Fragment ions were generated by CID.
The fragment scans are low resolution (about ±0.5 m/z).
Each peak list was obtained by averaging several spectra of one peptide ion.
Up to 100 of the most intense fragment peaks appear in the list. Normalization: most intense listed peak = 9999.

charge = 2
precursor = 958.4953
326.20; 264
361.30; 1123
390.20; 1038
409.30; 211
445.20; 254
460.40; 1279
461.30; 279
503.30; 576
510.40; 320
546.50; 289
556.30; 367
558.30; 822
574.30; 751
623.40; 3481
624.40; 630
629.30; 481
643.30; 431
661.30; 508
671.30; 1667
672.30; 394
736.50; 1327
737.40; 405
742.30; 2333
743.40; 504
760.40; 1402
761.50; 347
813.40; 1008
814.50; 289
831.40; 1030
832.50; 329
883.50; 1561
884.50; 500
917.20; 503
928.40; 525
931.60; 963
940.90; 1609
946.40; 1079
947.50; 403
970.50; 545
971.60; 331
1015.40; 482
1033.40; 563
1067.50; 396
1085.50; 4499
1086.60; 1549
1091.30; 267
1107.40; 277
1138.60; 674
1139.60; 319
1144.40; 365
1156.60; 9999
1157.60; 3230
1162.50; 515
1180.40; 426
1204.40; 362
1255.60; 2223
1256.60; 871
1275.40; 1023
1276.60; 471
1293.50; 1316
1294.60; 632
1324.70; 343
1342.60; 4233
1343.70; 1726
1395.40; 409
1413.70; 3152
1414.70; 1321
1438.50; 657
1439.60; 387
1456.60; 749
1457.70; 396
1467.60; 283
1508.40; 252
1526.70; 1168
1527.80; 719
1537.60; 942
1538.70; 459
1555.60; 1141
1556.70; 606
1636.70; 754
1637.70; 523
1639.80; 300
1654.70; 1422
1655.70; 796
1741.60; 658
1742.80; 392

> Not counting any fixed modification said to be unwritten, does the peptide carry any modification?
Yes, as follows: oxidation on M1.

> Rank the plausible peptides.
M(+15.99)ELLASVADSFIYVVSR [near certain]

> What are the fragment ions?
1156.60 is y10 | 1085.50 is y9 | 1342.60 is y12 | 623.40 is y5 | 1157.60 is y10 isotope | 1413.70 is y13 | 742.30 is b7-H2O | 1255.60 is y11 | 1343.70 is y12 isotope | 883.50 is y7 | 1086.60 is y9 isotope | 1654.70 is b15 | 760.40 is b7 | 736.50 is y6 | 1414.70 is y13 isotope | 1293.50 is b12 | 460.40 is y4 | 1526.70 is y14 | 1555.60 is b14 | 361.30 is y3 | 946.40 is b9 | 390.20 is b3 | 831.40 is b8 | 1275.40 is b12-H2O | 813.40 is b8-H2O | 1537.60 is b14-H2O | 1256.60 is y11 isotope | 1655.70 is b15 isotope | 1636.70 is b15-H2O | 574.30 is b5 | 1456.60 is b13 | 1138.60 is y10-H2O | 1294.60 is b12 isotope | 624.40 is y5 isotope | 1556.70 is b14 isotope | 503.30 is b4 | 1033.40 is b10 | 970.50 is y8 | 928.40 is b9-H2O | 1637.70 is b15-H2O isotope | 1162.50 is b11-H2O | 661.30 is b6 | 743.40 is b7-H2O isotope | 884.50 is y7 isotope | 1015.40 is b10-H2O | 1276.60 is b12-H2O isotope | 1538.70 is b14-H2O isotope | 643.30 is b6-H2O | 1180.40 is b11 | 737.40 is y6 isotope | 947.50 is b9 isotope | 1067.50 is y9-H2O | 1457.70 is b13 isotope | 556.30 is b5-H2O | 761.50 is b7 isotope | 1324.70 is y12-H2O | 971.60 is y8 isotope | 832.50 is b8 isotope | 1639.80 is y15 | 814.50 is b8-H2O isotope | 461.30 is y4 isotope